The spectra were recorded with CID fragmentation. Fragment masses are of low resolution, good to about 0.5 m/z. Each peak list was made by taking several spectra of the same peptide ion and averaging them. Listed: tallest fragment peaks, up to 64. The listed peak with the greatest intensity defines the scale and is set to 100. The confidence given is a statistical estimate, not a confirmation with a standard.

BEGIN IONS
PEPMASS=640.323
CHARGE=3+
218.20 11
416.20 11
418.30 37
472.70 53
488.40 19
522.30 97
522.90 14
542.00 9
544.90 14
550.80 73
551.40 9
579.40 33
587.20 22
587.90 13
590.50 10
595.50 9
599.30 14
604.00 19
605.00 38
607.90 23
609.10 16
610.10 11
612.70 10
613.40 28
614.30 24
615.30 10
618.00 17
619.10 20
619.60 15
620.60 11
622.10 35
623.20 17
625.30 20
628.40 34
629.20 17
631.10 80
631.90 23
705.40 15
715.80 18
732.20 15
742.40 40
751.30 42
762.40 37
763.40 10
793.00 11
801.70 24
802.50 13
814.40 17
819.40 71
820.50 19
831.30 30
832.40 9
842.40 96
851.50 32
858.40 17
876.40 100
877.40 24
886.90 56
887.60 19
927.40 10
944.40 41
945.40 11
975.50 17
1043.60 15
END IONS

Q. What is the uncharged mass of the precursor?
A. Subtract 1.00728 from the m/z and multiply the result by 3: 1917.947 Da.

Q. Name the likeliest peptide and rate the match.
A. {"TC[+57.0215]EAGNVVIVGGGDTATVAK": "99%"}

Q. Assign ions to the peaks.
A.
876.40,y10
522.30,b10++
842.40,b18-H2O++
550.80,b11++
819.40,y9
886.90,b19++
751.30,b16++
944.40,b9
742.40,b16-H2O++
418.30,y4
762.40,y8
579.40,b12++
851.50,b18++
831.30,b8
877.40,y10 M+1
607.90,b13++
820.50,y9 M+1
488.40,y11++
715.80,b15++
975.50,y11
732.20,b7
1043.60,b10
705.40,y7
544.90,y12++
218.20,y2
793.00,b17-H2O++
945.40,b9 M+1
763.40,y8 M+1
927.40,b9-NH3
832.40,b8 M+1

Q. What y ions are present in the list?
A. y2, y4, y7, y8, y9, y10, y11 and y12.

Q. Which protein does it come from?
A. Phosphoglycerate kinase (pgk1, O60101), residues 359 to 378.

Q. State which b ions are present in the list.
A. b7, b8, b9, b10, b11, b12, b13, b15, b16, b18 and b19.

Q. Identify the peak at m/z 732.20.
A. m/z: 732.20 | Ion: b7 | Description: the first 7 residues (TCEAGNV), charge 1+